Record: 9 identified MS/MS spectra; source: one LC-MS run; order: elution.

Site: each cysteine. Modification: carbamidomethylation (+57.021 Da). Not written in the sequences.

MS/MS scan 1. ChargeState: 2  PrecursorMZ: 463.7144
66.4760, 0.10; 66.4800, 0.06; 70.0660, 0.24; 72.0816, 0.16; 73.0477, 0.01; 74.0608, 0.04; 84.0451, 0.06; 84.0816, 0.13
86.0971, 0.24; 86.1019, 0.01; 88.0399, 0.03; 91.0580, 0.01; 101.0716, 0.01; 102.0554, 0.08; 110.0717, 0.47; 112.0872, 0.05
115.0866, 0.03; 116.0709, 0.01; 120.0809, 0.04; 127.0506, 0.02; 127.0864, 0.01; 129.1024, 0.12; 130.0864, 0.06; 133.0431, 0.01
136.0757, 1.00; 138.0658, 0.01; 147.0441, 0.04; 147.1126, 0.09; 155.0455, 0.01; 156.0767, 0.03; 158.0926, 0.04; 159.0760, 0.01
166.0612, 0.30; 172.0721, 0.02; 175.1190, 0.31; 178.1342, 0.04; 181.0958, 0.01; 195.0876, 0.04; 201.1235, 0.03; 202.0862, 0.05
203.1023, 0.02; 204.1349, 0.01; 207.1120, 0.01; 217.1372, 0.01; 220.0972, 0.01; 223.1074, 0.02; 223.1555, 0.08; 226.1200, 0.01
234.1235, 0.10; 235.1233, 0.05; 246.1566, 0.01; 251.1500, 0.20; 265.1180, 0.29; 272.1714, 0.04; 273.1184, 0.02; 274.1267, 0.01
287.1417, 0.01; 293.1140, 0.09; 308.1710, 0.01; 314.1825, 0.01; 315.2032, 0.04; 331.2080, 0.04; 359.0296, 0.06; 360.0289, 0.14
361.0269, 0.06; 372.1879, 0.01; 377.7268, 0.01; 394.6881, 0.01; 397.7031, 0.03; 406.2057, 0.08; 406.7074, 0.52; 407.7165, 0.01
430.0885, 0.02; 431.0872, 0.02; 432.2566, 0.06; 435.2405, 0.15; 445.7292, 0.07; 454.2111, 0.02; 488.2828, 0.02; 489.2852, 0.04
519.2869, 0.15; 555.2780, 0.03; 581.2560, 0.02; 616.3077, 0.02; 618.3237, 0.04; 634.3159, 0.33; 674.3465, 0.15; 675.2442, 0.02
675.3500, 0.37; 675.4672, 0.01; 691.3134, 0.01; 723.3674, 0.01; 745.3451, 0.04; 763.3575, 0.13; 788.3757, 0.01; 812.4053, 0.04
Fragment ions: 175.12 y1+; 331.21 y3+; 432.26 y4+; 519.29 y5+; 634.32 y6+; 763.36 y7+; 293.11 b2+; 158.09 y1-NH3+; 314.18 y3-NH3+; 616.31 y6-H2O+; 745.35 y7-H2O+; 265.12 a2+; 72.08 Imm-V; 74.06 Imm-T; 84.05 Imm-E-H2O; 88.04 Imm-D; 102.06 Imm-E; 112.09 Imm-R-NH3; 136.08 Imm-Y
Candidate: YEDSTGVR - very high, 99%
Modified residues: none
Chemical formula: C38H59N11O16
Intensity explained: 37%
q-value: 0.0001
From protein: Aminopeptidase (MXAN_6822, Q1CXD4)

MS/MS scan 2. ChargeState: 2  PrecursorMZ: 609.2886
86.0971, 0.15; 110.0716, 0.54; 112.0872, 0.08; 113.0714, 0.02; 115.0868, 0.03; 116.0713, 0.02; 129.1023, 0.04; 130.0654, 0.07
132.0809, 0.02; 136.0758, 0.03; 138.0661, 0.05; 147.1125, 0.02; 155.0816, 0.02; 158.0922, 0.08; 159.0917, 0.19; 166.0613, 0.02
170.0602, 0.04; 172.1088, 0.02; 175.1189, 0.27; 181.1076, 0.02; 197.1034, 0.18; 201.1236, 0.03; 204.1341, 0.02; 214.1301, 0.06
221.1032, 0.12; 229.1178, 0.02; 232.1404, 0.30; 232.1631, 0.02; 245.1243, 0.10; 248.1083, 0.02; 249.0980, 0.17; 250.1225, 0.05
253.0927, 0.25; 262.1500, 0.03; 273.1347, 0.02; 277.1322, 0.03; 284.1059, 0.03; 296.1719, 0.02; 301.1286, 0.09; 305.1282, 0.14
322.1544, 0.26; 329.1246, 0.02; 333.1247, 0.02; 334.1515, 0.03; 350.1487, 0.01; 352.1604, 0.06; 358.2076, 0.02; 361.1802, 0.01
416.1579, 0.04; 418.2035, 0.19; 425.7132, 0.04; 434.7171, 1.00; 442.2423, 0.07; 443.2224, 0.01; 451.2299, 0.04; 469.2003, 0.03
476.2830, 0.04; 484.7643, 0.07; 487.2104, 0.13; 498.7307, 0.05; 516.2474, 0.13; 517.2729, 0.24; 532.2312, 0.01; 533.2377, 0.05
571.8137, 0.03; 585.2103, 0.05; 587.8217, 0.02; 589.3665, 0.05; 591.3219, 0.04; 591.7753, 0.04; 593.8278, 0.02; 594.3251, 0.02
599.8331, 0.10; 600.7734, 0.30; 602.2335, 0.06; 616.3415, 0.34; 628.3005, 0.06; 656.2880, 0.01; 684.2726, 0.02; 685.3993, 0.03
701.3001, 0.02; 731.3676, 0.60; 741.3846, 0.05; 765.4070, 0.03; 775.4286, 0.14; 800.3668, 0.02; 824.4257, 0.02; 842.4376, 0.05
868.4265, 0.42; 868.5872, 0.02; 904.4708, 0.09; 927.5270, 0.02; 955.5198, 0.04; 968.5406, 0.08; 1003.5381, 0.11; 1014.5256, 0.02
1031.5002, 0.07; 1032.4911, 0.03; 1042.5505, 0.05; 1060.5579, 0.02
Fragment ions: 175.12 y1+; 232.14 y2+; 361.18 y3+; 418.20 y4+; 517.27 y5+; 616.34 y6+; 731.37 y7+; 868.43 y8+; 434.72 y8++; 1031.50 y9+; 516.25 y9++; 350.15 b2+; 487.21 b3+; 602.23 b4+; 701.30 b5+; 800.37 b6+; 158.09 y1-NH3+; 425.71 y8-H2O++; 469.20 b3-H2O+; 322.15 a2+; 600.77 p-NH3++; 253.09 int(HD); 273.13 int(YH-CO); 301.13 int(YH); 352.16 int(HDV); 416.16 int(YHD); 451.23 int(HDVV); 110.07 Imm-H; 112.09 Imm-R-NH3; 136.08 Imm-Y; 159.09 Imm-W
Candidate: WYHDVVGEGR - very high, 99%
Modified residues: none
Chemical formula: C55H76N16O16
Intensity explained: 65%
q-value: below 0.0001
From protein: Acetyl-coenzyme A synthetase (acsA, Q1D030)
Likely interfering peptide: GRVEGELTLSR [z=2] - 214.13 b2+; 262.15 y2+; 442.24 b4+; 476.28 y4+; 589.37 y5+; 628.30 b6+; 741.38 b7+; 775.43 y7+; 842.44 b8+; 904.47 y8+; 955.52 b9+; 1003.54 y9+; 1042.55 b10+

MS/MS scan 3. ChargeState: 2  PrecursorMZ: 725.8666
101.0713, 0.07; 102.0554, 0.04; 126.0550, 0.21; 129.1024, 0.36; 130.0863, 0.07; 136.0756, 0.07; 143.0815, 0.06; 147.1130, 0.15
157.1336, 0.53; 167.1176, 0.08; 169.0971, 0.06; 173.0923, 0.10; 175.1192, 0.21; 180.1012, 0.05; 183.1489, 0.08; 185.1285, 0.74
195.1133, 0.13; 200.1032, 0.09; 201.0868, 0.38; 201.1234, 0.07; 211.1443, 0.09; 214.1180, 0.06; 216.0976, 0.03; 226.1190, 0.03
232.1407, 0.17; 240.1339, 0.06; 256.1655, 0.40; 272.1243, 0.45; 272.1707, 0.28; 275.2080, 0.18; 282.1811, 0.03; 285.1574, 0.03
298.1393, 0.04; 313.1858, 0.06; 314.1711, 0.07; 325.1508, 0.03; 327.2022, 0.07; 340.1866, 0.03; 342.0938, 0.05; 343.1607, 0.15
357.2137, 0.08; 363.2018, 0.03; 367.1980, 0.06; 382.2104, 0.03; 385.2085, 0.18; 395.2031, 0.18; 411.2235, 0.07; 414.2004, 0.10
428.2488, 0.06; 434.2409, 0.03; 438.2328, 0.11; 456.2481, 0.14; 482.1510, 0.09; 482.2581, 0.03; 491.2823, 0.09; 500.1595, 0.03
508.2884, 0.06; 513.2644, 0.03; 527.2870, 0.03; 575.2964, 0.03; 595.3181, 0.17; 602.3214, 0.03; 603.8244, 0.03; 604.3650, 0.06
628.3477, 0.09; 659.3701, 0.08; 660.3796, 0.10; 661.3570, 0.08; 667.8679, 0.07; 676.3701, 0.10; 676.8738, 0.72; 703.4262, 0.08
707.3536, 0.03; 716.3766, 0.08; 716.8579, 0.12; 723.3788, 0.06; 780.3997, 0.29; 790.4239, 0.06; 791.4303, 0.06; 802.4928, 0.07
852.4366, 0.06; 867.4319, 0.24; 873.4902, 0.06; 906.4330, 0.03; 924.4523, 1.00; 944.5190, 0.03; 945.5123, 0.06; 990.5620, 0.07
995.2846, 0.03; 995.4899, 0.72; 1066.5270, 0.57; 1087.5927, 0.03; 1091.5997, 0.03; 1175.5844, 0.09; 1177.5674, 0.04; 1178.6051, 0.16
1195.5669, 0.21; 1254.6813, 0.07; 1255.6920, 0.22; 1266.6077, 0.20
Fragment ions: 175.12 y1+; 232.14 y2+; 395.20 y3+; 508.29 y4+; 595.32 y5+; 723.38 y6+; 780.40 y7+; 867.43 y8+; 924.45 y9+; 995.49 y10+; 1066.53 y11+; 1195.57 y12+; 1266.61 y13+; 185.13 b2+; 256.17 b3+; 385.21 b4+; 456.25 b5+; 527.29 b6+; 1177.57 y12-H2O+; 167.12 b2-H2O+; 367.20 b4-H2O+; 438.23 b5-H2O+; 157.13 a2+; 357.21 a4+; 428.25 a5+; 716.86 p-H2O++; 143.08 int(AA); 173.09 int(AE-CO); 200.10 int(AAG); 201.09 int(AE); 201.12 int(SL); 216.10 int(QS); 272.12 int(AEA); 314.17 int(LAE); 343.16 int(AEAA); 101.07 Imm-Q; 102.06 Imm-E; 136.08 Imm-Y
Candidate: ALAEAAGSGQSLYGR - very high, 99%
Modified residues: none
Chemical formula: C61H99N19O22
Intensity explained: 60%
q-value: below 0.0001
From protein: Uncharacterized protein (MXAN_3280, Q1D794)

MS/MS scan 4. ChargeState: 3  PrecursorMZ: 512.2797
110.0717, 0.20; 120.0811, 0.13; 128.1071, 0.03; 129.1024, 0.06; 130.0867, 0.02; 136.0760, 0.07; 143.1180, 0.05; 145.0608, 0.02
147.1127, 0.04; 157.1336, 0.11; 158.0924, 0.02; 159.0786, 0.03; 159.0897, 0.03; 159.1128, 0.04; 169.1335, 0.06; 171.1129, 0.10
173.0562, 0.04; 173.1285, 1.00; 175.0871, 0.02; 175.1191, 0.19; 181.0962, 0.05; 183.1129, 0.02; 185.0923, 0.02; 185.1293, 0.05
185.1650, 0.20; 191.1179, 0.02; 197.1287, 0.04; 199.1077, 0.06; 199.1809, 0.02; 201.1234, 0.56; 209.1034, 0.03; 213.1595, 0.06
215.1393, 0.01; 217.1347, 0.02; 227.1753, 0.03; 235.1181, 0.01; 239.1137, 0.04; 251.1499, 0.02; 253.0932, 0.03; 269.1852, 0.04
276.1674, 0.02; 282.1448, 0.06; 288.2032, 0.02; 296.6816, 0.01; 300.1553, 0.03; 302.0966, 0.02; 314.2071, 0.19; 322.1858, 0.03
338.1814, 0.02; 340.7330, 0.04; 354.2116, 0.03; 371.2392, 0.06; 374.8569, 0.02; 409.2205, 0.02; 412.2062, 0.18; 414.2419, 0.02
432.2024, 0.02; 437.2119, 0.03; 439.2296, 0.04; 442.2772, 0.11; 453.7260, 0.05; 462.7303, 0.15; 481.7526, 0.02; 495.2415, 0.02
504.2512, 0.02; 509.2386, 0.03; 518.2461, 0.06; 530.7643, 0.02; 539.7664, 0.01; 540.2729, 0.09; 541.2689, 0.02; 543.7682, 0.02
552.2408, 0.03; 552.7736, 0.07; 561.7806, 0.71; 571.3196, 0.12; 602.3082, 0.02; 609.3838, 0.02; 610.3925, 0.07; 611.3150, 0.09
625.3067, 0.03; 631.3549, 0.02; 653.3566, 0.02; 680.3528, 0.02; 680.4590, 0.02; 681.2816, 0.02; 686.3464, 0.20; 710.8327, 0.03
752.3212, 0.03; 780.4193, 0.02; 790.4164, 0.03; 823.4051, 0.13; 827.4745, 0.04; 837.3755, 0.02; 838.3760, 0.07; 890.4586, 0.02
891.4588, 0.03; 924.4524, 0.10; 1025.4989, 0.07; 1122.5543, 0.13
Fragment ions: 175.12 y1+; 371.24 y3+; 442.28 y4+; 571.32 y5+; 686.35 y6+; 823.41 y7+; 412.21 y7++; 924.45 y8+; 462.73 y8++; 1025.50 y9+; 1122.55 y10+; 561.78 y10++; 611.32 y11++; 201.12 b2+; 314.21 b3+; 158.09 y1-NH3+; 354.21 y3-NH3+; 453.73 y8-H2O++; 504.25 y9-H2O++; 552.77 y10-H2O++; 602.31 y11-H2O++; 183.11 b2-H2O+; 173.13 a2+; 169.13 int(VP-CO); 171.11 int(PT-CO); 181.10 int(PT-H2O); 185.17 int(LV-CO); 197.13 int(VP); 199.11 int(PT); 199.18 int(LL-CO); 213.16 int(LV); 227.18 int(LL); 239.11 int(TH); 253.09 int(HD); 282.14 int(PTT-H2O); 300.16 int(PTT); 437.21 int(PTTH); 552.24 int(PTTHD); 681.28 int(PTTHDE); 110.07 Imm-H
Candidate: SLLVPTTHDEAPVR - very high, 99%
Modified residues: none
Chemical formula: C67H111N19O22
Intensity explained: 73%
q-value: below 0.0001
From protein: Glycosyl transferase, group 1 (MXAN_5333, Q1D1J0)

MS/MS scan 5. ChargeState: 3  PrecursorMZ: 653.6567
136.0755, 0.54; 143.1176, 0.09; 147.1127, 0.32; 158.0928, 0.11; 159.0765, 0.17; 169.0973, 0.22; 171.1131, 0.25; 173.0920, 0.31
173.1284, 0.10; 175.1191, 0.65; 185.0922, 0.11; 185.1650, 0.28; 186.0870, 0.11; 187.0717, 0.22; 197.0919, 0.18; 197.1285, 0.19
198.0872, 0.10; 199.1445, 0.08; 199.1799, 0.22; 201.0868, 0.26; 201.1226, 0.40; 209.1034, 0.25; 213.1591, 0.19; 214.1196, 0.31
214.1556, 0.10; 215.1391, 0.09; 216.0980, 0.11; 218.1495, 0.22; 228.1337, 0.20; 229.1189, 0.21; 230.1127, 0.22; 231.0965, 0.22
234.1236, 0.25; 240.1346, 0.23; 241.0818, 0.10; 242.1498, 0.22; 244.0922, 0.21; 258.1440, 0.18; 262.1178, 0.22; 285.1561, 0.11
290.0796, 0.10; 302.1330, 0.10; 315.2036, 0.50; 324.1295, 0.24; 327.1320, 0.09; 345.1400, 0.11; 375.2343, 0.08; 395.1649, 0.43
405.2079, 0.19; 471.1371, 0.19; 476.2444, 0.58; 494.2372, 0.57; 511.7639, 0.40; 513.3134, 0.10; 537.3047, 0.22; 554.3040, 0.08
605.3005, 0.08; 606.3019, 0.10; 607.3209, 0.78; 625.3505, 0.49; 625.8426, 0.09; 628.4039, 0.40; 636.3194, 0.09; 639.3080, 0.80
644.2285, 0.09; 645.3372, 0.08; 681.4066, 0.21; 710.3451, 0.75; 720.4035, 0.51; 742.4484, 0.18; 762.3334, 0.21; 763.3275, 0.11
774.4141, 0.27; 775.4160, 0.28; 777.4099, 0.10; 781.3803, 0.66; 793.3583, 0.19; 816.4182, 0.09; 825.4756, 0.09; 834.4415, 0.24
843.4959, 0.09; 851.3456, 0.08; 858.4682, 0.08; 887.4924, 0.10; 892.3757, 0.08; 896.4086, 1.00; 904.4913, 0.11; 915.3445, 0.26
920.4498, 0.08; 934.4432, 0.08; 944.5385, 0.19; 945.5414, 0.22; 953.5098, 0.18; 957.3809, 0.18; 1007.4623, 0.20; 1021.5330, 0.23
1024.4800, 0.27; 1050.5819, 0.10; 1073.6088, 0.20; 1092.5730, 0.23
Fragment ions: 175.12 y1+; 405.21 y3+; 476.24 y4+; 639.31 y5+; 710.35 y6+; 781.38 y7+; 896.41 y8+; 1024.48 y9+; 187.07 b2+; 324.13 b3+; 395.16 b4+; 198.09 b4++; 494.24 b5+; 607.32 b6+; 720.40 b7+; 834.44 b8+; 158.09 y1-NH3+; 230.11 y4-NH3++; 159.08 a2+; 302.13 int(ATE); 327.13 int(TQD-H2O); 345.14 int(TQD); 136.08 Imm-Y
Candidate: ADHAVLLNTQDAAYATER - very high, 99%
Modified residues: none
Chemical formula: C83H131N25O30
Intensity explained: 40%
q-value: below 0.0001
From protein: Glycosyl transferase, group 1 family protein (MXAN_1042, Q1DDH0)

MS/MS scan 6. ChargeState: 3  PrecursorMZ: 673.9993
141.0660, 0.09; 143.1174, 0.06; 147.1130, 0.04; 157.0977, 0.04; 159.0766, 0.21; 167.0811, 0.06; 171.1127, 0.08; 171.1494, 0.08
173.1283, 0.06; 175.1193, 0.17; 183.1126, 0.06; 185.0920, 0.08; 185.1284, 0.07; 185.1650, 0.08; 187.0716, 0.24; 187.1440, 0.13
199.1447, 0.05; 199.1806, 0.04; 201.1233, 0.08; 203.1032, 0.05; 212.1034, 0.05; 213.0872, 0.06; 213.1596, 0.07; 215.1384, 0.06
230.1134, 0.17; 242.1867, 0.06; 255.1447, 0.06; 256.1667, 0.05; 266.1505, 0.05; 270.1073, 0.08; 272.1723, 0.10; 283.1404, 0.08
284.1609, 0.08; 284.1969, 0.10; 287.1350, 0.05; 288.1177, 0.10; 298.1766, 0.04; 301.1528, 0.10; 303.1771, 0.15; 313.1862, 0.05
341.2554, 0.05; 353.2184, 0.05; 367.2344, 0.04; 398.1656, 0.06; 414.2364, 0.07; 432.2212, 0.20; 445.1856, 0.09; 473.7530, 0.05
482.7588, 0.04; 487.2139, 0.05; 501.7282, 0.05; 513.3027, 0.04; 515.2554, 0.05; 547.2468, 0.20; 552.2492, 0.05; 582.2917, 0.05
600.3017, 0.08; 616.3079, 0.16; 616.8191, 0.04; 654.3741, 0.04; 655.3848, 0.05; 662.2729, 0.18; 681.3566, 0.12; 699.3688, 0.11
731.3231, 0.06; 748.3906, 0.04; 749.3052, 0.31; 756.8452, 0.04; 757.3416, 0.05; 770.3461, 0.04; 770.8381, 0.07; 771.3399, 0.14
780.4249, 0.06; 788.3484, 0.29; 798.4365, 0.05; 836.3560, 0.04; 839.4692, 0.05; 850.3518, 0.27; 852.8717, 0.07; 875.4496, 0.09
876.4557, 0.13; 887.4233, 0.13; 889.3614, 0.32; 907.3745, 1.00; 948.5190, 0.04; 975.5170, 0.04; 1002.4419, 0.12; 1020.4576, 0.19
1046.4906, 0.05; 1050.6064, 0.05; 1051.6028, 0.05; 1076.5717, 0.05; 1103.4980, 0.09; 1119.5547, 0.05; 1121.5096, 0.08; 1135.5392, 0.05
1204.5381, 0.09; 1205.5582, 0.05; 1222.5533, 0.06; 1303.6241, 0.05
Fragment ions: 175.12 y1+; 303.18 y2+; 432.22 y3+; 547.25 y4+; 662.27 y5+; 749.31 y6+; 850.35 y7+; 907.37 y8+; 1020.46 y9+; 1121.51 y10+; 1222.55 y11+; 187.07 b2+; 288.12 b3+; 487.21 b5+; 600.30 b6+; 699.37 b7+; 798.44 b8+; 889.36 y8-H2O+; 445.19 y8-H2O++; 1002.44 y9-H2O+; 501.73 y9-H2O++; 1103.50 y10-H2O+; 552.25 y10-H2O++; 1204.54 y11-H2O+; 1303.62 y12-H2O+; 270.11 b3-H2O+; 398.17 b4-H2O+; 582.29 b6-H2O+; 681.36 b7-H2O+; 780.42 b8-H2O+; 159.08 a2+; 143.12 int(LG-CO); 171.11 int(LG); 171.15 int(VV-CO); 173.13 int(VT-CO); 183.11 int(VT-H2O); 185.09 int(TT-H2O); 185.13 int(AL); 185.17 int(LV-CO); 187.14 int(TL-CO); 199.14 int(VV); 201.12 int(VT); 203.10 int(TT); 212.10 int(TQ-H2O); 213.16 int(LV); 215.14 int(TL); 230.11 int(TQ); 283.14 int(TQA-H2O); 284.20 int(ALV); 301.15 int(TQA); 313.19 int(QAL); 414.24 int(TQAL)
Candidate: GETQALVVTTLGTSDDEQR - very high, 99%
Modified residues: none
Chemical formula: C82H138N24O35
Intensity explained: 68%
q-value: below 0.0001
From protein: Polyribonucleotide nucleotidyltransferase (pnp, Q1DAM1)

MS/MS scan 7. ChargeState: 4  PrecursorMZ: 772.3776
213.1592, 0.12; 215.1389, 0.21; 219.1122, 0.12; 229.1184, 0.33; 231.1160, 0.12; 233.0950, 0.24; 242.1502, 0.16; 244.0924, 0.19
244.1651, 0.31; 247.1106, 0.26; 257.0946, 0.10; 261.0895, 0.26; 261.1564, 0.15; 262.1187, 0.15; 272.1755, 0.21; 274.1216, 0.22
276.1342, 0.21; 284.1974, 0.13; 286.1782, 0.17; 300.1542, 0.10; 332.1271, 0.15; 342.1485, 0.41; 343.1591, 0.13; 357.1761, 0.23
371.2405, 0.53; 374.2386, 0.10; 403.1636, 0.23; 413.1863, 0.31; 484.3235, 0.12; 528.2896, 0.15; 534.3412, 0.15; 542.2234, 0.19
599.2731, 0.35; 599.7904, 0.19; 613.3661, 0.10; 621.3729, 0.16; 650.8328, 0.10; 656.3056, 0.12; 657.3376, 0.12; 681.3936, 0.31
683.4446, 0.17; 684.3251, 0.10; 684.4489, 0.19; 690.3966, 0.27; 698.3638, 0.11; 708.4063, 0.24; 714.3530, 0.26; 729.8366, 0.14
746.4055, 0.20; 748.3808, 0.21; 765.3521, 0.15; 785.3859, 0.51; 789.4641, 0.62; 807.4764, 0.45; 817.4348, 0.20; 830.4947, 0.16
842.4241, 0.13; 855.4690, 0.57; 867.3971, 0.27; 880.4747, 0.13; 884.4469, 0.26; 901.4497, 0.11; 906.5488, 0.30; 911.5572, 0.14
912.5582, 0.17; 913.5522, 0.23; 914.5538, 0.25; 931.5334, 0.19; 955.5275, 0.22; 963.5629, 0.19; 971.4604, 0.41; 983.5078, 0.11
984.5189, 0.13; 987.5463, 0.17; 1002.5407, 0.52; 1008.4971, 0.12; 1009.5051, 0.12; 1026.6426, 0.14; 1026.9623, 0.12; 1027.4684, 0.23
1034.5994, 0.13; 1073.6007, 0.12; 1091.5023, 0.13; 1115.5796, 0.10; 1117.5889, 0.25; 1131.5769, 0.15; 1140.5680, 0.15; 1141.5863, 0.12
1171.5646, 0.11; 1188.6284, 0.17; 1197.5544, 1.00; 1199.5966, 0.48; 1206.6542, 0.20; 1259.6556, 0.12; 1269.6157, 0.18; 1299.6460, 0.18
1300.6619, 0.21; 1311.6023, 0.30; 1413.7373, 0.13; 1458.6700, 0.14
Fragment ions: 657.34 y5+; 714.35 y6+; 785.39 y7+; 971.46 y9+; 1197.55 y11+; 599.27 y11++; 1311.60 y12+; 656.31 y12++; 1458.67 y13+; 729.84 y13++; 765.35 y14++; 867.40 y16++; 1026.96 y19++; 213.16 b2+; 534.34 b5+; 621.37 b6+; 708.41 b7+; 807.48 b8+; 906.55 b9+; 963.56 b10+; 1034.60 b11+; 1206.65 b13+; 690.40 b7-H2O+; 789.46 b8-H2O+; 1188.63 b13-H2O+; 244.09 int(GAD); 262.12 int(GFG); 276.13 int(GFA); 286.18 int(SVV); 343.16 int(VGAD); 1027.47 y19++ iso1
Candidate: VILHASSVVGADGFGFAFNPEGEAGPEHFK - very high, 99%
Modified residues: none
Chemical formula: C142H204N36O42
Intensity explained: 37%
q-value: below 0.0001
From protein: UDP-3-O-acylglucosamine N-acyltransferase (lpxD, Q1D385)
Likely interfering peptide: MAGEQIDIPVIIGGK [z=2] - 261.16 y3+; 374.24 y4+; 683.44 y7+; 911.56 y9+

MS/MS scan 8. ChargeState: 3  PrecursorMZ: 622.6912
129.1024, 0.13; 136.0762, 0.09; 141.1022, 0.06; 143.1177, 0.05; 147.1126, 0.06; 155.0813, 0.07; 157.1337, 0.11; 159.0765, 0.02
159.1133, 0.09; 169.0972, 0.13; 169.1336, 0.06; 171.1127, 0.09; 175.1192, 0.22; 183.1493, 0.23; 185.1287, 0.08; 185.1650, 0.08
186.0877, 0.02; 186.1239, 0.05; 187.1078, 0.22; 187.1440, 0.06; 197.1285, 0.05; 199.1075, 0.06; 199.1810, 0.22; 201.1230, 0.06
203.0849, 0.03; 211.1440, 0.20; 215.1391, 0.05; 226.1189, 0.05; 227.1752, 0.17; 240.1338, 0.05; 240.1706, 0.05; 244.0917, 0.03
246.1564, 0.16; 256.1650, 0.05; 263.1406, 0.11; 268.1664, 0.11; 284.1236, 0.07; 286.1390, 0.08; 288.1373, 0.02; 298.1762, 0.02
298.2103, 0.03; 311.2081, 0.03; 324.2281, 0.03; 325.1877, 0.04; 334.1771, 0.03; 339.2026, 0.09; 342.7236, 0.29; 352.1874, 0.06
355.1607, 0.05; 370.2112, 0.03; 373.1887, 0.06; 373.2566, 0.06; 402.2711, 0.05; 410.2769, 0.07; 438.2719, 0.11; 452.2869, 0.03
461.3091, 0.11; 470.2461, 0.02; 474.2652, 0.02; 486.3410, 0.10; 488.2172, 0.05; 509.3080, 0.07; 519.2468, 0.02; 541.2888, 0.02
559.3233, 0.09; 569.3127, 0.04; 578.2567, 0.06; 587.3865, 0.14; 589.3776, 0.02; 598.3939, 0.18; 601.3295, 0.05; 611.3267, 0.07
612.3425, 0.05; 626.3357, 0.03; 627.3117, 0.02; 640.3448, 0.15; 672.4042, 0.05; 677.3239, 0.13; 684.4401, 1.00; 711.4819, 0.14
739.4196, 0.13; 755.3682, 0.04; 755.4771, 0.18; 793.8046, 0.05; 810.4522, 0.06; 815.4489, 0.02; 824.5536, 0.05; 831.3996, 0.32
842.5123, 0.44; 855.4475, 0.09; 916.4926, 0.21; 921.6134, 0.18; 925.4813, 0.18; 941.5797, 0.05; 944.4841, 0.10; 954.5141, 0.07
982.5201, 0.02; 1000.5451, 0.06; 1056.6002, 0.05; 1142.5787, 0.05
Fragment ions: 175.12 y1+; 373.26 y3+; 486.34 y4+; 587.39 y5+; 684.44 y6+; 342.72 y6++; 755.48 y7+; 842.51 y8+; 941.58 y9+; 1056.60 y10+; 171.11 b2+; 268.17 b3+; 339.20 b4+; 438.27 b5+; 509.31 b6+; 640.34 b7+; 739.42 b8+; 810.45 b9+; 925.48 b10+; 143.12 a2+; 240.17 a3+; 311.21 a4+; 410.28 a5+; 226.12 int(GPA); 286.14 int(VAD); 325.19 int(GPAV); 373.19 int(AVAM); 470.25 int(PAVAM); 569.31 int(PAVAMV)
Candidate: LGPAVAMVADVSAPTLVVR - very high, 99%
Modified residues: none
Chemical formula: C83H144N22O24S
Intensity explained: 42%
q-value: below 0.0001
From protein: Acetyltransferase, GNAT family (MXAN_2615, Q1D939)
Likely interfering peptide: REYEVPGIPILPVVGVK [z=3] - 147.11 y1+; 402.27 y4+; 578.26 b4+; 598.39 y6+; 677.32 b5+; 831.40 b7+; 921.61 y9+; 944.48 b8+

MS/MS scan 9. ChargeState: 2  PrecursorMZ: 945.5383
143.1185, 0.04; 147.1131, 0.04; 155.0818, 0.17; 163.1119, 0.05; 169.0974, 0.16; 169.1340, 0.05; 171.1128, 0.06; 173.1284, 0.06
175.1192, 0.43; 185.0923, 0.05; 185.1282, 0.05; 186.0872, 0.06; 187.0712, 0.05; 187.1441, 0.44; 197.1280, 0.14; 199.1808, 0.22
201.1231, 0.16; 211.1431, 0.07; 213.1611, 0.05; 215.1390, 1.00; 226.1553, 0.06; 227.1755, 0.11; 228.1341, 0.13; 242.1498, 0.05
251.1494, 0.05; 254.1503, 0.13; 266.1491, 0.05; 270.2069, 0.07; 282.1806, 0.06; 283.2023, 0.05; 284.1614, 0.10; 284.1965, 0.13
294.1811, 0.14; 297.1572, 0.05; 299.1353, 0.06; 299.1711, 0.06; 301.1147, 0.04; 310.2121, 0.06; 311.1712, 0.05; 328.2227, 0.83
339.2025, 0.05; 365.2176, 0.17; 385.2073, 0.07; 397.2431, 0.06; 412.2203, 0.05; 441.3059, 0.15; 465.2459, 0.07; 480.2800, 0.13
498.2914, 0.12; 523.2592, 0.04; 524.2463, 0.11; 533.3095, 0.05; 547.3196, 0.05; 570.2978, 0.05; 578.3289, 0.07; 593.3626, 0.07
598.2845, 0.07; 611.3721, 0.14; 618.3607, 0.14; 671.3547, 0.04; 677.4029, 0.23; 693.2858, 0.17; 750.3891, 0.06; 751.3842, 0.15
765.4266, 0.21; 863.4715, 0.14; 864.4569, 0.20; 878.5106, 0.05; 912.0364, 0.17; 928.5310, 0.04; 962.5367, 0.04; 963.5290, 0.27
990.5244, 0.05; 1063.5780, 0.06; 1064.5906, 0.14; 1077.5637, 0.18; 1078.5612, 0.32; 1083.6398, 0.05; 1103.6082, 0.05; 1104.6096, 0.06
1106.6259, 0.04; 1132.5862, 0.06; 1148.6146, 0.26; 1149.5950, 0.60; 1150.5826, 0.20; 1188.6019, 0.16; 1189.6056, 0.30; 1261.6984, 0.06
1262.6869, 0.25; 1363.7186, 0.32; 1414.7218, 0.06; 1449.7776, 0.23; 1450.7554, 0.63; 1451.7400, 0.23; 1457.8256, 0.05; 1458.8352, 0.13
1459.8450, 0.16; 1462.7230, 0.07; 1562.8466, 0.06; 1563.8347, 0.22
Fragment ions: 175.12 y1+; 523.26 y4+; 750.39 y6+; 863.47 y7+; 962.54 y8+; 1077.56 y9+; 1148.61 y10+; 1261.70 y11+; 1449.78 y13+; 1562.85 y14+; 215.14 b2+; 328.22 b3+; 441.31 b4+; 928.53 b9+; 197.13 b2-H2O+; 310.21 b3-H2O+; 611.37 b6-H2O+; 187.14 a2+
Candidate: TLLISTLADVLNLSFNR - very high, 99%
Modified residues: none
Chemical formula: C85H144N22O26
Intensity explained: 31%
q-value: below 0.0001
From protein: ATPase, AAA family (MXAN_6610, Q1CXZ5)

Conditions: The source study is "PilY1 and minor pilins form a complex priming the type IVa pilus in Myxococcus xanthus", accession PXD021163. Origin (species): Myxococcus xanthus DK 1622. Cells lysed in 2% SLS at 95 °C, reduced (TCEP), alkylated (iodoacetamide), acetone precipitated, trypsin digested, C18 desalted; nanoLC C18 120 min gradient on Q Exactive Plus, data-dependent MS/MS, label-free quantification (iBAQ). Sample conditions: strain: DK1622 derivative. Peptides were produced with trypsin as the protease.